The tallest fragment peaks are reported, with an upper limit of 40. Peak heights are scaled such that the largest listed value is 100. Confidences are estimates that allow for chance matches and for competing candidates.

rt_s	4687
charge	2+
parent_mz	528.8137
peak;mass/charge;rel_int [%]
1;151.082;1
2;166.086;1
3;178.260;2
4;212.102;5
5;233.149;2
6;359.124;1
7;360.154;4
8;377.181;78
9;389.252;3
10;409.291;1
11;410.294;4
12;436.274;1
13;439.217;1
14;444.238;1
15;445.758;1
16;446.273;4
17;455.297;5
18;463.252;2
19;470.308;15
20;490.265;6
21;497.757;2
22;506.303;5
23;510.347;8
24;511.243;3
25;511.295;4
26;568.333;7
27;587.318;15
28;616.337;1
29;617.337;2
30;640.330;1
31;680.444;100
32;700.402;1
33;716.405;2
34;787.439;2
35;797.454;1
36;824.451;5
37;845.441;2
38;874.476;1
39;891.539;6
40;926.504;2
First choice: RISLPLPNF [confident, 99%]
Molecular formula: C50H81N13O12
Protein match: Vimentin (VIM, P08670)
Protein positions: 410-418
Taxon: Homo sapiens
Observed mass: 1055.613 Da
Fragment annotation: 166.09: y_1, 212.10: int(PN), 360.15: y_3-NH3, 377.18: y_3, 389.25: b_7²⁺, 446.27: b_8²⁺, 470.31: b_4, 490.27: y_4, 587.32: y_5, 680.44: b_6, 700.40: y_6, 787.44: y_7, 891.54: b_8

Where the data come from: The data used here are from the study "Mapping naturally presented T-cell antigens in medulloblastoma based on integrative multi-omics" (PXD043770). Organism(s): Homo sapiens. Conditions of this sample: material: brain tumor tissue; clinical group: medulloblastoma; extract: HLA class I immunoprecipitation (W6/32). Was there a digestion step? No, the peptides were measured without protease treatment. Fragment spectra were generated by CID and measured on Orbitrap Fusion Lumos.